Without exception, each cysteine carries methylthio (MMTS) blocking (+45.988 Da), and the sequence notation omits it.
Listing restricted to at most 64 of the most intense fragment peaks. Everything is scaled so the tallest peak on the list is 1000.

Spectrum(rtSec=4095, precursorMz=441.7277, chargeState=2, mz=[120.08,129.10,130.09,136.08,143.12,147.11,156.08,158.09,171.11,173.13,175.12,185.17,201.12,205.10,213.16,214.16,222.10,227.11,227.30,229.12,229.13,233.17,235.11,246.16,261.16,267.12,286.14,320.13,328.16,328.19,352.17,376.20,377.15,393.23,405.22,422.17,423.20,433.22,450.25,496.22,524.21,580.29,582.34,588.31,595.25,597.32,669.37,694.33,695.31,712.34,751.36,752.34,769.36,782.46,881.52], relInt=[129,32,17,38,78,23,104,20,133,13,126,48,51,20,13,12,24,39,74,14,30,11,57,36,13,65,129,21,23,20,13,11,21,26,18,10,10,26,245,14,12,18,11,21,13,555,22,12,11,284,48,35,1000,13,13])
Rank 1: IGDFGFAR
Probability correct: 99%
Other contenders: nothing close
Mods: none
Calculated mass: 881.4396 Da
Bonds covered: 7 of 7
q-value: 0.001
Neutral mass: 881.441 Da
Order taken from the database: none
Marked peaks: 120.08 [imm. F], 143.12 [a2], 158.09 [y1-17], 171.11 [b2], 175.12 [y1], 205.10 [internal FG], 229.13 [y2-17], 246.16 [y2], 286.14 [b3], 320.13 [internal GDF], 352.17 [internal FGF], 376.20 [y3-17], 377.15 [internal GDFG], 393.23 [y3], 423.20 [internal FGFA], 450.25 [y4], 580.29 [y5-17], 597.32 [y5], 694.33 [y6-18], 695.31 [y6-17], 712.34 [y6], 751.36 [y7-18], 752.34 [y7-17], 769.36 [y7]

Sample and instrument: This sample is of Arabidopsis thaliana origin. Conditions of this sample: strain: Col-0; material: seedlings, 7-day-old; extract: streptavidin pull-down of biotinylated proteins, on-bead trypsin digest. Protease used: trypsin. Spectra were acquired by HCD fragmentation; the instrument was Orbitrap Exploris 480.